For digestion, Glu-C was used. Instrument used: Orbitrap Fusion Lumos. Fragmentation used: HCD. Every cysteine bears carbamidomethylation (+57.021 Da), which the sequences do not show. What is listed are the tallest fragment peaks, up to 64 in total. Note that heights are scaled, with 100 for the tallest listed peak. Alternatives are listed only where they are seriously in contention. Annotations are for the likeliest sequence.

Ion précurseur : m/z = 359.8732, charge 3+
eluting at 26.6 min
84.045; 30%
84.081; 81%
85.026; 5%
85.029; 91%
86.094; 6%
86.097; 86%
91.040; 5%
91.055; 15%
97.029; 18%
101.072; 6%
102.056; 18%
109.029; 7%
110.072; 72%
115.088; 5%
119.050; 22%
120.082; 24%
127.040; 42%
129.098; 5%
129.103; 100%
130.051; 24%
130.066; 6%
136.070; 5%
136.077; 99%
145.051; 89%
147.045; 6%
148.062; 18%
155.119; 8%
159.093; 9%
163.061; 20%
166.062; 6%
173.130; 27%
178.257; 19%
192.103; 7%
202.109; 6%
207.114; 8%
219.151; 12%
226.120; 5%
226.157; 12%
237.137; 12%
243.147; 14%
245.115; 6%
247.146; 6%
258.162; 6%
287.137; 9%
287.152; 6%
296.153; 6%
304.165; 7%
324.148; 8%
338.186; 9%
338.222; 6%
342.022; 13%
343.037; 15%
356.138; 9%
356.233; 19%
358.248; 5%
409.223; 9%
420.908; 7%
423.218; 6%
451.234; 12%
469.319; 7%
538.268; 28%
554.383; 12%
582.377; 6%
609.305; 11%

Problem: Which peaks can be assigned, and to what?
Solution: y1 +E = 148.062; y2 +R = 304.165; y3 +F = 451.234; y3^2+ = 226.120; y4 +S = 538.268; y5 +A = 609.305; b2 +NK = 243.147; b3 +I = 356.233; b4 +L = 469.319; y1-H2O = 130.051; y2-NH3 = 287.137; y5-H2O^2+ = 296.153; b3-H2O = 338.222; b4-H2O^2+ = 226.157; immonium E-H2O = 84.045; immonium K-NH3 = 84.081; immonium L/I = 86.097; immonium E = 102.056; immonium F = 120.082

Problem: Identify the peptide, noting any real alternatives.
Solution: NKILASFRE, probability 99%

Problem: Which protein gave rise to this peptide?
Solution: NF-kappa-B-activating protein (NKAP, Q8N5F7), residues 395 to 403.

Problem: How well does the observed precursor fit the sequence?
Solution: theoretical_mz=359.8732; error=-0.1 ppm.

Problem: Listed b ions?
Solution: b2, b3 and b4.